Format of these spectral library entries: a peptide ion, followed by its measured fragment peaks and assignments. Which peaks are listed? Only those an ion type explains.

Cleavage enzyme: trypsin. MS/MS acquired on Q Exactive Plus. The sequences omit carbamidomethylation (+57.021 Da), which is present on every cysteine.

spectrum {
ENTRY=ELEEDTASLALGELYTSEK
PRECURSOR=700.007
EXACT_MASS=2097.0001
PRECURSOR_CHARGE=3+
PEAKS
[147.112,3] "y1"; [157.133,8] "internal LA-28"; [171.112,2] "internal LG"; [173.091,2] "y3-18(2+)"; [173.127,2] "internal SL-28"; [185.128,3] "internal LA"; [187.070,2] "internal GE"; [201.123,3] "internal SL"
[215.138,14] "a2"; [217.081,2] "internal DT"; [225.122,8] "b2-18"; [241.082,2] "internal EE-18"; [243.133,6] "b2"; [258.144,3] "y2-18"; [259.091,3] "internal EE"; [300.154,9] "internal LGE"
[354.164,3] "b3-18"; [363.187,19] "y3"; [372.174,3] "b3"; [446.223,2] "y4-18"; [464.234,28] "y4"; [520.266,3] "y9(2+)"; [609.284,2] "y5-18"; [627.296,28] "y5"
[717.296,2] "b6"; [740.380,19] "y6"; [770.323,5] "b7-18"; [788.325,6] "b7"; [857.353,24] "b8-18"; [869.419,19] "y7"; [875.366,12] "b8"; [908.435,3] "y8-18"
[926.444,100] "y8"; [928.432,12] "y17(2+)"; [970.435,6] "b9-18"; [1039.529,34] "y9"; [1059.480,9] "b10"; [1092.556,3] "y10-18"; [1110.565,19] "y10"
}
Certainty: confident, 99%

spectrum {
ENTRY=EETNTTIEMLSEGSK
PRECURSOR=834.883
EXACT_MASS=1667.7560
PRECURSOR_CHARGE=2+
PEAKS
[129.102,18] "y1-18"; [147.112,8] "y1"; [231.097,25] "a2"; [241.081,25] "b2-18"; [259.091,20] "b2"; [291.166,19] "y3"; [317.146,5] "internal TNT"; [342.129,16] "b3-18"
[402.199,5] "y4-18"; [420.208,13] "y4"; [456.167,7] "b4-18"; [507.242,60] "y5"; [620.323,22] "y6"; [646.311,38] "y12-18(2+)"; [697.331,16] "y13-17(2+)"; [751.364,37] "y7"
[862.395,8] "y8-18"; [880.406,100] "y8"; [993.490,67] "y9"; [1094.532,76] "y10"; [1195.579,43] "y11"; [1309.628,20] "y12"
}
Certainty: confident, 99%

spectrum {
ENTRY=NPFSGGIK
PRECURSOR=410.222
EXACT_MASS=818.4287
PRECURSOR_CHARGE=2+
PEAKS
[70.066,75] "imm. P"; [84.081,16] "imm. K-17"; [86.097,5] "imm. L/I"; [87.056,20] "a1"; [120.081,22] "imm. F"; [129.102,22] "y1-18"; [130.086,4] "y1-17"; [147.113,19] "y1"
[184.108,13] "a2"; [195.077,5] "b2-17"; [212.103,11] "b2"; [217.133,6] "internal PF-28"; [245.130,3] "internal PF"; [292.129,4] "internal FSG"; [317.219,10] "y3"; [341.161,4] "b3-18"
[342.145,6] "b3-17"; [353.200,83] "y7(2+)"; [374.241,33] "y4"; [443.264,3] "y5-18"; [461.272,100] "y5"; [608.341,38] "y6"
}
Certainty: probable, 95%

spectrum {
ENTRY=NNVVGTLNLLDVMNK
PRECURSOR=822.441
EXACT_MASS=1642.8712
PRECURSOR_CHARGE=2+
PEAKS
[129.102,7] "y1-18"; [130.086,2] "y1-17"; [147.113,6] "y1"; [186.124,2] "internal NV-28"; [201.098,3] "a2"; [212.066,20] "b2-17"; [214.117,2] "internal NV"; [228.134,2] "internal LN"
[229.093,100] "b2"; [244.128,3] "y2-17"; [261.156,9] "y2"; [300.165,7] "a3"; [311.135,11] "b3-17"; [328.161,94] "b3"; [375.170,1] "y3-17"; [392.196,13] "y3"
[410.201,6] "b4-17"; [427.232,10] "b4"; [491.264,14] "y4"; [606.292,15] "y5"; [658.861,2] "y12(2+)"; [719.376,8] "y6"; [832.459,9] "y7"; [946.501,16] "y8"
[1059.582,14] "y9"; [1160.639,11] "y10"; [1217.654,63] "y11"; [1316.721,52] "y12"; [1415.789,8] "y13"
}
Certainty: confident, 99%

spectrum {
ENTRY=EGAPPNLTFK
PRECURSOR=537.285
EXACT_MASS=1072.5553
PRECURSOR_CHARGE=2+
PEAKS
[84.045,11] "imm. E-18"; [84.081,31] "imm. K-17"; [86.097,80] "imm. L/I"; [87.055,4] "imm. N"; [102.055,14] "a1"; [120.080,23] "imm. F"; [129.102,39] "y1-18"; [130.086,17] "y1-17"
[147.112,33] "y1"; [159.076,3] "a2"; [169.060,4] "b2-18"; [187.071,17] "b2"; [226.117,3] "internal GAP"; [240.095,18] "b3-18"; [258.107,7] "b3"; [294.180,3] "y2"
[309.156,4] "internal PPN"; [337.152,3] "b4-18"; [360.205,4] "y6(2+)"; [395.225,3] "y3"; [408.733,100] "y7(2+)"; [719.405,41] "y6"; [816.459,37] "y7"
}
Certainty: confident, 99%

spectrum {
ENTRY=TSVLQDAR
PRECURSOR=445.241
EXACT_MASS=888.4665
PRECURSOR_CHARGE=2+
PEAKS
[72.081,97] "imm. V"; [74.061,37] "a1"; [84.045,15] "imm. Q-17"; [86.097,74] "imm. L/I"; [88.040,9] "imm. D"; [101.071,9] "imm. Q"; [158.093,3] "y1-17"; [159.113,10] "internal SV-28"
[161.092,42] "a2"; [171.076,15] "b2-18"; [175.119,33] "y1"; [185.165,15] "internal VL-28"; [187.108,6] "internal SV"; [189.087,50] "b2"; [213.159,9] "internal VL"; [242.150,8] "internal LQ"
[246.156,67] "y2"; [270.145,46] "b3-18"; [288.156,13] "b3"; [301.666,7] "y5(2+)"; [344.154,3] "y3-17"; [351.200,2] "y6(2+)"; [361.183,17] "y3"; [471.233,2] "y4-18"
[472.216,6] "y4-17"; [489.242,61] "y4"; [585.296,2] "y5-17"; [602.326,100] "y5"; [701.394,47] "y6"; [788.422,11] "y7"
}
Certainty: confident, 99%